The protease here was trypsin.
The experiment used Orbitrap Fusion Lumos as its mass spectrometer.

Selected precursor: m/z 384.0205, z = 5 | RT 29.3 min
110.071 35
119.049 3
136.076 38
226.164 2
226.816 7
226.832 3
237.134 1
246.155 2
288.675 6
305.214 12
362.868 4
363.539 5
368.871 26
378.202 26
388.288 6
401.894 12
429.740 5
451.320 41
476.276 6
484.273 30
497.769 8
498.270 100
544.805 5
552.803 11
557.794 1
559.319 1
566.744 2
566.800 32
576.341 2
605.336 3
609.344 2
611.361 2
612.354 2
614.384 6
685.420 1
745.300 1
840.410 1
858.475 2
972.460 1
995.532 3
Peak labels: 451.320: y1 +K[TMTpro], 226.164: y1^2, 614.384: y2 +Y, 685.420: y3 +A, 576.341: b2 +[TMTpro]-RD, 288.675: b2^2, 858.475: b5 +PQG, 429.740: b5^2, 995.532: b6 +H, 498.270: b6^2, 566.800: b7^2 +H, 378.202: b7^3, 559.319: b2-17, 557.794: b7-18^2, 237.134: HV internal, 110.071: imm. H, 136.076: imm. Y, 305.214: intact tag
Proposed sequence: [TMTpro]-RDPQGHHVAYK[TMTpro] [firm, 99%]
Calculated monoisotopic mass: 1915.0674 Da
Bond coverage: 7 of 10
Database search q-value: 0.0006
Measured neutral mass: 1915.066 Da